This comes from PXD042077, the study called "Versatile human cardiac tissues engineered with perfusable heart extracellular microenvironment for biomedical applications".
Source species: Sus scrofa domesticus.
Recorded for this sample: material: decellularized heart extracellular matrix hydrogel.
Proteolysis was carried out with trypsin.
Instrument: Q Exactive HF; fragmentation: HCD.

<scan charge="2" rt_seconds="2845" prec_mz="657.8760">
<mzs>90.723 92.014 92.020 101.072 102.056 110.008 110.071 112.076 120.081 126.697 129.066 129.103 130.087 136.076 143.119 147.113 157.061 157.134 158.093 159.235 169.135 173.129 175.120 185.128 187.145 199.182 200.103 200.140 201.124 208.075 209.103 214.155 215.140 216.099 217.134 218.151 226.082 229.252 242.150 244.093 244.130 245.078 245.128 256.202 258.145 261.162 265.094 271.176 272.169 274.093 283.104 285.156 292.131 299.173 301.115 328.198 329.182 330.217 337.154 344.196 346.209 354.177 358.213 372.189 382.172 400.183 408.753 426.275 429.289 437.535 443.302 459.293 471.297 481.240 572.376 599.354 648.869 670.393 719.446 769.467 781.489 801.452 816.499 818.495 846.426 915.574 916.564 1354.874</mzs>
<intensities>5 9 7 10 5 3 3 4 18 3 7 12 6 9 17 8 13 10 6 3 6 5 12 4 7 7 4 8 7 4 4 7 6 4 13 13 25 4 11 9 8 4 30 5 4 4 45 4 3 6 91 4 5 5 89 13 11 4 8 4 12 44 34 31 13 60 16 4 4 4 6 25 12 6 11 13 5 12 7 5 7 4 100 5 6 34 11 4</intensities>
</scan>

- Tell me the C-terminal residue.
  K, lysine.

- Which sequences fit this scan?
  [Formyl]-QSGVVPFILQAK
Conf.: 0.90

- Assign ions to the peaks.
  147.113 [y1], 218.151 [y2], 346.209 [y3], 459.293 [y4], 572.376 [y5], 719.446 [y6], 816.499 [y7], 408.753 [y7++], 915.574 [y8], 157.061 [b1], 244.093 [b2], 301.115 [b3], 400.183 [b4], 129.103 [y1-H2O], 130.087 [y1-NH3], 200.140 [y2-H2O], 201.124 [y2-NH3], 328.198 [y3-H2O], 329.182 [y3-NH3], 226.082 [b2-H2O], 283.104 [b3-H2O], 382.172 [b4-H2O], 481.240 [b5-H2O], 129.066 [a1], 216.099 [a2], 372.189 [a4], 648.869 [precursor-H2O++], 200.103 [QA internal], 214.155 [LQ-CO internal], 217.134 [PF-CO internal], 242.150 [LQ internal], 244.130 [SGV internal], 245.128 [PF internal], 261.162 [FI internal], 344.196 [VPF internal], 358.213 [PFI internal], 426.275 [ILQA internal], 471.297 [PFIL internal], 599.354 [PFILQ internal], 670.393 [PFILQA internal], 101.072 [imm(Q)], 120.081 [imm(F)]

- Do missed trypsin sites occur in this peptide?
  None were missed.

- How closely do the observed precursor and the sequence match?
  The error is +2.4 ppm relative to the theoretical m/z of 657.8744.